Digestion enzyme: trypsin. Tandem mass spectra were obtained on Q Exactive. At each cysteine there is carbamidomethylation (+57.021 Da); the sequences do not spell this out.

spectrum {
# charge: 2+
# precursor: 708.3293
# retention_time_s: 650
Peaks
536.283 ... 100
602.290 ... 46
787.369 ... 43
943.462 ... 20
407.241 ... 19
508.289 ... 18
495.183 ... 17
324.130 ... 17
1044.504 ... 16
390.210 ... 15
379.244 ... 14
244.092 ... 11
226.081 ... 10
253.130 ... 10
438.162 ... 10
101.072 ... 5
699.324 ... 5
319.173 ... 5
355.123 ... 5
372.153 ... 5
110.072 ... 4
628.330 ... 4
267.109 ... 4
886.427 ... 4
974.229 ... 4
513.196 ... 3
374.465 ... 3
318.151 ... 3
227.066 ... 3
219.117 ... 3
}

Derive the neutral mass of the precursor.
Neutral mass: 1414.644 Da; formula: (m/z − 1.00728) × 2.

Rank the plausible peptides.
QDQTGVGQPDASGR
Match probability: 0.99

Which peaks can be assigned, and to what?
ion	m/z
y3	319.17
y4	390.21
y6	602.29
y8	787.37
y9	886.43
y10	943.46
y11	1044.50
b2	244.09
b3	372.15
b2-H2O	226.08
b2-NH3	227.07
b3-NH3	355.12
b5-NH3	513.20
a1	101.07
prec-H2O++	699.32

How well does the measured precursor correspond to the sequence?
The calculated m/z equals 708.3291; accordingly, the error equals +0.3 ppm.

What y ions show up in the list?
y3, y4, y6, y8, y9, y10 and y11.

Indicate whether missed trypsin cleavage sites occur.
There are none.